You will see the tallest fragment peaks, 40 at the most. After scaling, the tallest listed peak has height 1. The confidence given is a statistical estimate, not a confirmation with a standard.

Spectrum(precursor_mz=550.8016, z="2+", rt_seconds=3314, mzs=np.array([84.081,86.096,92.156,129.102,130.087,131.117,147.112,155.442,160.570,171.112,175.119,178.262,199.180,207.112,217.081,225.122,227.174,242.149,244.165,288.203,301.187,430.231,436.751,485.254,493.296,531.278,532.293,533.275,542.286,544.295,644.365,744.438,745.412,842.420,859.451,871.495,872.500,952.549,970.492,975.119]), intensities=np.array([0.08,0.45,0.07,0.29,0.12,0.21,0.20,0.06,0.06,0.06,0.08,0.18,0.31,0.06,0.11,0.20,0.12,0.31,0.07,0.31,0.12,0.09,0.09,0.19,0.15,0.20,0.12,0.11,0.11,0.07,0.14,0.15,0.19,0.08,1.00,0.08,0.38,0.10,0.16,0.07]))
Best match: LQNTITEGPK
P(correct): 99%
Alternatives: nothing close
Mods: none | Molecular formula: C47H81N13O17 | Mass error: +1.2 ppm | Explained intensity: 58% | Backbone bonds with an ion: 8 of 9 | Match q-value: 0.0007 | Precursor neutral mass: 1099.589 Da | Residues the ladder does not order: L1-Q2
Fragment matches: {"84.081": "Imm-K-NH3", "86.096": "Imm-L/I", "129.102": "y1-H2O", "130.087": "y1-NH3", "147.112": "y1", "225.122": "b2-NH3", "242.149": "b2", "244.165": "y2", "301.187": "y3", "430.231": "y4", "485.254": "y9-H2O 2+", "531.278": "y5", "542.286": "precursor-NH3 2+", "644.365": "y6", "745.412": "y7", "842.420": "y8-NH3", "859.451": "y8", "970.492": "y9-NH3"}

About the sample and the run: Experimental condition: organism: Saccharomyces cerevisiae. The enzyme used for digestion was trypsin. MS/MS fragmentation: HCD.